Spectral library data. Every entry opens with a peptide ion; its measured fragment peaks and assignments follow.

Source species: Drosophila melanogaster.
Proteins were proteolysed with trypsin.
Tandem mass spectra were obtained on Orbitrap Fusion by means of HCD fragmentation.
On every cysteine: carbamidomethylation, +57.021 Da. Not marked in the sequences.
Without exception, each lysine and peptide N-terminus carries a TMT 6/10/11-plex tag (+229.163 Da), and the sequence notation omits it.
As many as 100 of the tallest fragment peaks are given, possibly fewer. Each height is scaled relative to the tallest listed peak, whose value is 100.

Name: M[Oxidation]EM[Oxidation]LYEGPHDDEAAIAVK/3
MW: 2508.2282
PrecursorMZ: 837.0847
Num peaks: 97
110.071 43 immonium H
113.001 6
125.415 6
135.765 7
136.075 42 immonium Y
136.479 6
166.061 7
191.695 7
207.124 19
208.009 6
227.960 20
230.170 71 whole tag
235.118 11
241.371 5
253.092 13
260.462 6
263.416 6
274.129 11
350.147 7 internal PHD
350.882 6
354.328 5
371.243 6
376.275 96 y1
388.239 8
414.255 13
415.756 6
442.249 7 b2-CH4SO
475.344 45 y2
502.153 7
522.194 11
525.288 14
546.381 100 y3
568.198 7
589.286 6 b3-CH4SO
597.310 10
602.304 6
611.310 16
629.313 8
638.370 34
643.806 8
651.236 9
653.282 8 b3
659.465 56 y4
667.609 7
668.821 15
690.847 7
697.880 11 y11 2+
700.821 15
702.370 22 b4-CH4SO
717.833 8
726.335 33
726.386 7 y12 2+
726.838 37
730.503 56 y5
758.335 15
758.835 30
766.368 12 b4
773.441 7
776.860 10
781.851 10
790.333 8 b11 2+
790.856 26
791.357 38
794.752 12
799.860 8
801.434 15
801.539 31 y6
805.449 30
809.359 12
822.857 22
823.357 35
826.377 23
858.375 15
858.877 19
861.895 11
862.392 18
865.435 11 b5-CH4SO
884.890 7
890.875 10
894.392 22
930.479 32
930.581 13 y7
942.474 7
987.494 36
994.477 24 b6-CH4SO
1010.509 6
1036.473 7
1045.606 11 y8
1051.496 36 b7-CH4SO
1095.809 9
1160.635 26 y9
1298.697 8
1488.836 7
1555.535 9
1557.015 7
1729.965 6
1775.580 7
Est. probability: 0.99

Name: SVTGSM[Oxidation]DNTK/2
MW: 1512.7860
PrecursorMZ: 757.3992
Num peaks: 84
110.071 1
173.149 3
176.159 2
176.166 1
186.153 1
188.159 1
230.169 28 whole tag
273.212 1
289.206 6 a1
301.243 1
317.201 13 b1
331.217 2
359.212 7
376.275 9 y1
388.275 7 a2
398.260 1 b2-H2O
402.254 3
416.270 8 b2
430.249 8
433.297 1
460.298 2 y2-NH3
473.291 4
477.323 5 y2
489.324 2 a3
499.307 1 b3-H2O
501.286 12
517.318 6 b3
531.333 4
572.323 9
574.339 5 b4
591.366 17 y3
599.342 2
633.377 7 a5
641.344 1
657.376 1
658.375 8
660.389 2
661.372 6 b5
667.888 2
668.362 3
685.370 2
686.369 29
689.394 2
689.882 2
693.329 1
703.387 6
706.393 6 y4
716.396 7
716.888 3
725.401 100 parent-CH4SO 2+
729.414 10
739.400 1
744.408 2 b6-CH4SO
748.396 1 parent-H2O 2+
749.888 6
763.414 7
789.430 4 y5-CH4SO
804.442 1
805.426 4
833.418 1
858.411 2
859.435 12 b7-CH4SO
876.464 5 y6-CH4SO
907.472 1
923.436 1 b7
933.483 7 y7-CH4SO
973.478 4 b8-CH4SO
997.482 1 y7
1034.531 11 y8-CH4SO
1074.527 2 b9-CH4SO
1092.535 3
1098.528 1 y8
1133.602 4 y9-CH4SO
1220.630 7
1247.648 1
1273.658 3
1274.646 4
1277.659 3
1278.645 1
1291.669 19
1294.676 7
1295.673 16
1355.670 2
1359.676 2
Est. probability: 0.99

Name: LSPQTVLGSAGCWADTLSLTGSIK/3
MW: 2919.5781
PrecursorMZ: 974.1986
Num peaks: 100
110.071 13
120.081 16
159.091 57 immonium W
176.160 8
187.143 7
200.102 8
201.123 17
213.102 8
218.059 8
222.608 8
227.963 27
228.097 20
230.131 7
230.169 44 whole tag
283.139 32
284.160 9
288.203 8
289.096 8 internal AGC
300.155 8
303.129 9
343.253 16 b1
345.198 9
369.721 10
376.275 100 y1
378.726 8
396.224 7
419.255 25
428.259 14
430.286 30 b2
447.313 17
450.198 19
473.328 9
484.802 12
489.359 16 y2
493.238 8
498.266 16
521.236 33
525.946 9
560.311 16
563.638 9
576.392 18 y3
582.287 11
587.323 7
594.381 26
612.656 37
617.293 8
627.841 17
633.411 66 y4
634.319 10
646.341 14
649.669 15
655.397 22 b4
655.671 75
693.345 7
696.370 37
699.350 11
709.408 18
715.383 8
716.450 8 y5-H2O
734.460 75 y5
748.410 13
756.444 39 b5
775.409 9
778.718 7
793.723 8
797.420 17
827.518 18 a6
837.507 8 b6-H2O
839.964 10
844.955 15
847.543 12 y6
853.963 13
855.512 56 b6
916.561 8 y7-H2O
918.481 33
923.541 13
934.577 49 y7
967.392 7
968.597 37 b7
969.005 18
983.003 74
1025.620 16 b8
1038.566 19
1047.659 12 y8
1048.523 38
1084.657 8 a9
1094.651 9
1112.650 18 b9
1165.670 9 b10-H2O
1183.685 21 b10
1201.629 18
1240.708 11 b11
1241.714 13 b11 M+1
1314.713 15
1400.738 24 b12
1443.441 8
2058.677 7
2116.022 7
2368.830 7
2481.378 8
Est. probability: 0.99